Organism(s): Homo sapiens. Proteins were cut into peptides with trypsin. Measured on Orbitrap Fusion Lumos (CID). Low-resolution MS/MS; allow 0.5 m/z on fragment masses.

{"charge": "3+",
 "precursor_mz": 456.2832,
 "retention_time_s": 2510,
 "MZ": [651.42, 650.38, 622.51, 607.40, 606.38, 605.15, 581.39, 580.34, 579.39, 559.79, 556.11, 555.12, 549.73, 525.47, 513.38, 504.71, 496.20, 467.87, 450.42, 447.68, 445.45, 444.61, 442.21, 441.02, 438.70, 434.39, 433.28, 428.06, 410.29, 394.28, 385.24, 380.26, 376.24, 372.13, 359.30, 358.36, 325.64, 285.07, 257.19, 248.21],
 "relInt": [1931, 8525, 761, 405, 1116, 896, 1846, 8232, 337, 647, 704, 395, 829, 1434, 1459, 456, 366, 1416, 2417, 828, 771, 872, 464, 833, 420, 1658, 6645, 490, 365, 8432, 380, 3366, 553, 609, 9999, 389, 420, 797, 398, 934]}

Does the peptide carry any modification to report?
Yes, this peptide carries a TMT 6/10/11-plex tag on the N-terminus and a TMT 6/10/11-plex tag on K8.

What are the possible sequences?
(+229.16)-VLAHHFGK(+229.16) [99%]

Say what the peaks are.
y4^2 at 359.30 | y1 at 376.24 | b5^2 at 394.28 | y2 at 433.28 | y2 13C at 434.39 | prec-H2O^3 at 450.42 | b6^2 at 467.87 | b3 at 513.38 | y3 at 580.34 | y3 13C at 581.39 | b4 at 650.38 | b4 13C at 651.42

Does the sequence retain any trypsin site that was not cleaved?
Zero.

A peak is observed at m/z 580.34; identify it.
m/z 580.34 is labelled y3, which refers to the last 3 residues (FGK), charge 1+.

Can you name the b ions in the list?
b3, b4, b5 and b6.